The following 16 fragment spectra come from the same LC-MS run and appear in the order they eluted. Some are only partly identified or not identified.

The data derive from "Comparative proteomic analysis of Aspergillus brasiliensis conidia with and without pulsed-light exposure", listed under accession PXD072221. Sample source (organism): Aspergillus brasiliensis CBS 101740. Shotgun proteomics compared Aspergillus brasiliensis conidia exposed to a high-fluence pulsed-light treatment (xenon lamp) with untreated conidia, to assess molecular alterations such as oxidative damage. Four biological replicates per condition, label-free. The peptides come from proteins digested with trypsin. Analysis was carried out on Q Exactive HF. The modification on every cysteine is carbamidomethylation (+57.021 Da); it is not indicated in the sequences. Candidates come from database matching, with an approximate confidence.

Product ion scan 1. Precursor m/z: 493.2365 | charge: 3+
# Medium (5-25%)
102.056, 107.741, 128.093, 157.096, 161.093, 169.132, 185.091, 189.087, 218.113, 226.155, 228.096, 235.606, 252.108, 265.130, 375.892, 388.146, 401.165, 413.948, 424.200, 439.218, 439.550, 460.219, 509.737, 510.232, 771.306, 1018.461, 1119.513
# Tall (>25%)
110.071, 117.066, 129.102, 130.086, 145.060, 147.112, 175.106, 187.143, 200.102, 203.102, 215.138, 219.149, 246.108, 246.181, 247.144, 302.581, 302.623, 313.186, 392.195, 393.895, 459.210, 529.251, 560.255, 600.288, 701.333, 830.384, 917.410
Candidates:
  SGTLTTSETAHNMK (99%)
PTMs: none
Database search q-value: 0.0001
Organism: Aspergillus brasiliensis
Observed mass: 1476.688 Da
Order taken from the database: S1-G2, N12-M13
Fragment ions: 187.143 int TL-CO | 917.410 y8+ | 529.251 y4+ | 147.112 y1+ | 701.333 y6+ | 129.102 y1-H2O+ | 246.108 b3+ | 130.086 y1-NH3+ | 459.210 y8++ | 600.288 y5+ | 110.071 immonium H | 145.060 b2+ | 392.195 y3+ | 560.255 y10++ | 175.106 int TT-CO | 215.138 int TL | 203.102 int TT | 117.066 a2+ | 830.384 y7+ | 189.087 int TS | 1018.461 y9+ | 1119.513 y10+ | 252.108 int HN | 509.737 y9++ | 265.130 y4++ | 228.096 b3-H2O+ | 218.113 a3+ | 161.093 int TS-CO | 185.091 int TT-H2O | 102.056 immonium E

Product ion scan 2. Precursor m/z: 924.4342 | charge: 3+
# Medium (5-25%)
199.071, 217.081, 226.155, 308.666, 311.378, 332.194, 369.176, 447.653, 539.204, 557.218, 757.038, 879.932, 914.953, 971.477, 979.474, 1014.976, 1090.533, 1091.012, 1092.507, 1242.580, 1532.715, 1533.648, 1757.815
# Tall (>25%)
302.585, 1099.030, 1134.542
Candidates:
  GTESEAPAAEAPKPEAEKEASTEENKA (90%)
PTMs: none
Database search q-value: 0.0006
Organism: Aspergillus brasiliensis
Observed mass: 2770.281 Da
Order taken from the database: G1-E3, S4-E5, P7-A8, A11-K13, P14-E24, N25-A27
Fragment ions: 1099.030 y21++ | 1134.542 y22++ | 1090.533 y21-NH3++ | 1532.715 y14+ | 1242.580 y24++ | 226.155 int PK | 1014.976 y19++ | 557.218 b6-H2O+ | 332.194 y3+ | 914.953 y17++ | 979.474 y18++ | 199.071 int ES-H2O | 369.176 int EAPA | 217.081 int ES

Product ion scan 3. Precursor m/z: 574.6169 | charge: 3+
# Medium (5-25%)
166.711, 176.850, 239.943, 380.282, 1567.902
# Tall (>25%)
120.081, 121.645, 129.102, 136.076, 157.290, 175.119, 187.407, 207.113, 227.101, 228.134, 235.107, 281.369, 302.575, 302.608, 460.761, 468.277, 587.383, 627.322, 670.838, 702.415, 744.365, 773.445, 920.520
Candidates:
  YAFSGGQVSIEDHRR (90%)
PTMs: none
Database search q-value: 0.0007
Organism: Aspergillus brasiliensis
Observed mass: 1720.829 Da
Order taken from the database: Y1-A2, G5-D12, H13-R14
Fragment ions: 120.081 immonium F | 136.076 immonium Y | 207.113 a2+ | 175.119 y1+ | 744.365 y13++ | 228.134 int QV | 670.838 y12++ | 627.322 y11++ | 235.107 b2+ | 468.277 y3+

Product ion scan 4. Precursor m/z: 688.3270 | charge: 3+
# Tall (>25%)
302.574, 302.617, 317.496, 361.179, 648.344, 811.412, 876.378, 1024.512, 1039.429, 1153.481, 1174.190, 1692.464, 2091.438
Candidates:
  RSLGYAYVNYNNTADGER (90%)
PTMs: none
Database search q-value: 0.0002
Organism: Aspergillus brasiliensis
Observed mass: 2061.959 Da
Order taken from the database: R1-A6, N11-D15, G16-R18
Fragment ions: 648.344 b6+ | 811.412 b7+ | 1153.481 y10+ | 361.179 y3+ | 876.378 y8+ | 1039.429 y9+ | 1024.512 b9+

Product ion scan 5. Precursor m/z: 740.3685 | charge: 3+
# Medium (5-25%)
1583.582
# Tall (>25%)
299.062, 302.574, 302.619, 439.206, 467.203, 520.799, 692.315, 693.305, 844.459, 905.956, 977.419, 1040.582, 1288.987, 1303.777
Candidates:
  ANSGHPGAPMGMAPVSHVLFNK (60%)
Observed mass: 2218.084 Da
Fragment ions: 1040.582 y9+ | 977.419 b11+ | 520.799 y9++ | 692.315 b8+ | 439.206 a5+ | 467.203 b5+ | 844.459 y7+

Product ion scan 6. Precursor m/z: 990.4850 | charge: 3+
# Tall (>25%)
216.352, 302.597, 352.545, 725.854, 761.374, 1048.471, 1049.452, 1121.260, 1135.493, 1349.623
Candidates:
  LQTDHIGHTGYINAVTISPDGSLCASGGK (60%)
Observed mass: 2968.433 Da
Fragment ions: 1135.493 y12+ | 725.854 b13++ | 761.374 b14++ | 1048.471 y11+ | 1349.623 y14+

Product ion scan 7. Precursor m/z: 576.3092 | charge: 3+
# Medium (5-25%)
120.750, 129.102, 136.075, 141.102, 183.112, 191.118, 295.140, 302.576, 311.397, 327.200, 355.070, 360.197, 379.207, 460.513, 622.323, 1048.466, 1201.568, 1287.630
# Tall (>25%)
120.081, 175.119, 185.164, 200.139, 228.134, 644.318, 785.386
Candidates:
  NIVLSGGSTLYKDFGR (90%)
PTMs: none
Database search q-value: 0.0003
Organism: Aspergillus brasiliensis
Observed mass: 1725.906 Da
Order taken from the database: N1-I2, S5-L10, K12-D13, F14-G15
Fragment ions: 200.139 a2+ | 120.081 immonium F | 785.386 y6+ | 228.134 b2+ | 644.318 y12++ | 175.119 y1+ | 136.075 immonium Y | 379.207 y3+ | 1287.630 y12+ | 327.200 b3+ | 622.323 y5+

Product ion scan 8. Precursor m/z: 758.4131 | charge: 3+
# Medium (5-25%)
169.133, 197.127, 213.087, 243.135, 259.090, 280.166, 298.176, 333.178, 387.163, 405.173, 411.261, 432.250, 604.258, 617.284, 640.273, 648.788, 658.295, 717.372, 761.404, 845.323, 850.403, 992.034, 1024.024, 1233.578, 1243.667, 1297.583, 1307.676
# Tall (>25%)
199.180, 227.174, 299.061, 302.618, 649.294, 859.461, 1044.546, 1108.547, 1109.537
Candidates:
  IIEEAPVTIAKPITFQAM(ox)ER (90%)
PTMs: oxidation on M18
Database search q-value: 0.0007
Organism: Aspergillus brasiliensis
Observed mass: 2272.217 Da
Order taken from the database: E3-A5, P6-V7, T8-I9, A10-K11, P12-R20
Fragment ions: 1108.547 y9+ | 199.180 a2+ | 1044.546 y9-CH4SO+ | 859.461 y15++ | 227.174 b2+ | 1243.667 y11-CH4SO+ | 1024.024 y18++ | 1307.676 y11+ | 411.261 int PVTI | 761.404 y13++ | 298.176 int PVT | 280.166 int PVT-H2O

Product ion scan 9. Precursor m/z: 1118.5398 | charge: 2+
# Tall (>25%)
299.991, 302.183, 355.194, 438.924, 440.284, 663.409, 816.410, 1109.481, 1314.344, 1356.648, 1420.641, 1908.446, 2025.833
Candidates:
  IPSAVGYQPTLAVDM(ox)GGMQER (45%)
  IPSAVGYQPTLAVDMGGM(ox)QER (15%)
Same sequence; the site is what is uncertain.
Observed mass: 2235.065 Da
Fragment ions (best match): 1420.641 y13+ | 1109.481 y10+ | 816.410 b8+

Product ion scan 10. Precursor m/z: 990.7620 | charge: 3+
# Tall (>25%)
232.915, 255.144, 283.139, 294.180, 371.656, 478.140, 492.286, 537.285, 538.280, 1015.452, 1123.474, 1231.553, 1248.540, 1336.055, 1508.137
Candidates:
  GGSVSSSYWQNEDETKEAFTDDGWFK (60%)
Observed mass: 2969.264 Da
Fragment ions: 1123.474 y18++ | 283.139 b4-H2O+ | 537.285 y4+ | 294.180 y2+ | 1015.452 y8+ | 1248.540 y20++

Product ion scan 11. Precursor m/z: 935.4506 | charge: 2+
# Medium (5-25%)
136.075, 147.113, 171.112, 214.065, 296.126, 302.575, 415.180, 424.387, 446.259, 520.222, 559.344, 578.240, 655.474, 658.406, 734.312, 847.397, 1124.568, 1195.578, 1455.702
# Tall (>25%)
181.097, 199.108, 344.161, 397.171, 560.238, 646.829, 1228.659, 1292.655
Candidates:
  TDPTYPAGFM(ox)DVIGIEK (90%)
PTMs: oxidation on M10
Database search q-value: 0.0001
Organism: Aspergillus brasiliensis
Observed mass: 1868.887 Da
Order taken from the database: T1-T4, P6-A7, G8-D11, G14-E16
Fragment ions: 1292.655 y12+ | 1228.659 y12-CH4SO+ | 181.097 int PT-H2O | 646.829 y12++ | 199.108 int PT | 397.171 b4-H2O+ | 560.238 b5-H2O+ | 136.075 immonium Y | 578.240 b5+ | 446.259 y4+ | 171.112 int IG | 1455.702 y13+ | 415.180 b4+ | 1124.568 y10+ | 296.126 b3-H2O+ | 559.344 y5+ | 658.406 y6+ | 520.222 int PAGFM(ox) | 147.113 y1+

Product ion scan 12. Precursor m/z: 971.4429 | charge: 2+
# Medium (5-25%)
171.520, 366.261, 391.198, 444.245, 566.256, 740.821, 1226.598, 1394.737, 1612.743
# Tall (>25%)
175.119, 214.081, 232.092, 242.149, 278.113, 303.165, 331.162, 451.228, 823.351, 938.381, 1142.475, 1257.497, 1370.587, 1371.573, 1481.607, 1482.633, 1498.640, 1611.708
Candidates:
  SSGVIQLDGFDQEDFER (99%)
PTMs: none
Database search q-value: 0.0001
Organism: Aspergillus brasiliensis
Observed mass: 1940.871 Da
Order taken from the database: S1-G3, G9-F10, Q12-E13, F15-E16
Fragment ions: 1370.587 y11+ | 1257.497 y10+ | 1142.475 y9+ | 303.165 a4+ | 331.162 b4+ | 1481.607 y12-NH3+ | 1498.640 y12+ | 823.351 y6+ | 242.149 int IQ | 214.081 b3-H2O+ | 938.381 y7+ | 451.228 y3+ | 232.092 b3+ | 1611.708 y13+ | 175.119 y1+ | 444.245 b5+ | 566.256 y4+ | 740.821 y12-H2O++

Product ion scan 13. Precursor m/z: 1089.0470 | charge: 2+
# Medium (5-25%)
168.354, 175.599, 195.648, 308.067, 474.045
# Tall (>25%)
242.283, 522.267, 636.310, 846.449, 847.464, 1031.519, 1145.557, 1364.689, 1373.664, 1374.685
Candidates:
  VLAEDYLDINGQPINPYSR (90%)
PTMs: none
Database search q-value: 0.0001
Organism: Aspergillus brasiliensis
Observed mass: 2176.079 Da
Order taken from the database: V1-L7, D8-I9, G11-Q12, P13-I14, P16-R19
Fragment ions: 846.449 y7+ | 1373.664 y12+ | 1145.557 y10+ | 636.310 y5+ | 522.267 y4+ | 1031.519 y9+

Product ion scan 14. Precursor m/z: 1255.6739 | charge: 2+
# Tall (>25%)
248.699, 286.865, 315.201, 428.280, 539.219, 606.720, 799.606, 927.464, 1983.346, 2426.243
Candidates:
  LKEAGAEEVQIDEPVLVFDLPAK (60%)
Observed mass: 2509.333 Da
Fragment ions: 315.201 y3+ | 927.464 b9+ | 428.280 y4+

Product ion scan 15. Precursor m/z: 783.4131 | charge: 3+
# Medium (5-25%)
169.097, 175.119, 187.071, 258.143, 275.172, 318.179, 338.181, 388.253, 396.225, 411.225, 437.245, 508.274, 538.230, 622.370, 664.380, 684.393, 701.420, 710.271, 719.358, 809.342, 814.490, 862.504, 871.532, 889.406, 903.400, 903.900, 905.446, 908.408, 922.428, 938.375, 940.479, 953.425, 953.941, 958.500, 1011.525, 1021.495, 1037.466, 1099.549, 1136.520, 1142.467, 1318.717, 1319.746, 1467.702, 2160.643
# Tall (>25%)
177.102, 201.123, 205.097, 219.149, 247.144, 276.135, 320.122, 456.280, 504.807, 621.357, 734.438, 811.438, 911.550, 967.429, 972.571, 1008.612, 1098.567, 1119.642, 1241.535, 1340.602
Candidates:
  GFDIDGVEGHDVVPPLEAILQK (99%)
PTMs: none
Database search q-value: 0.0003
Organism: Aspergillus brasiliensis
Observed mass: 2347.217 Da
Order taken from the database: G1-F2, D5-D11, E17-I19, Q21-K22
Fragment ions: 1008.612 y9+ | 504.807 y9++ | 177.102 a2+ | 205.097 b2+ | 320.122 b3+ | 1241.535 b12+ | 911.550 y8+ | 621.357 int PPLEAI | 1340.602 b13+ | 456.280 y8++ | 1142.467 b11+ | 701.420 y6+ | 508.274 int PPLEA | 258.143 y2-NH3+ | 388.253 y3+ | 958.500 y18++ | 814.490 y7+ | 684.393 y6-NH3+ | 275.172 y2+

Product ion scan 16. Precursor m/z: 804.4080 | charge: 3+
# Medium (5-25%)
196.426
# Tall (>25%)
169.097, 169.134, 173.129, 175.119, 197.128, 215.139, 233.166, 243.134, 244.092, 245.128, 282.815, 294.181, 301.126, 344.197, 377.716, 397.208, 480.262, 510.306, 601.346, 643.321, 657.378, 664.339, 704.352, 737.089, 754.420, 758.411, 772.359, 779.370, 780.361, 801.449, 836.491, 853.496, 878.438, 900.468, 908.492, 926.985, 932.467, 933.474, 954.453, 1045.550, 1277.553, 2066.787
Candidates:
  GQKPVPFVPALDENFEYWFK (90%)
PTMs: none
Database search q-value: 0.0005
Organism: Aspergillus brasiliensis
Observed mass: 2410.202 Da
Order taken from the database: G1-V5, P6-F7, P9-L11, D12-F15, F19-K20
Fragment ions: 754.420 b7+ | 853.496 b8+ | 294.181 y2+ | 643.321 y4+ | 1277.553 y9+ | 480.262 y3+ | 397.208 int PALD | 510.306 b5+ | 344.197 int VPF | 772.359 y5+ | 377.716 b7++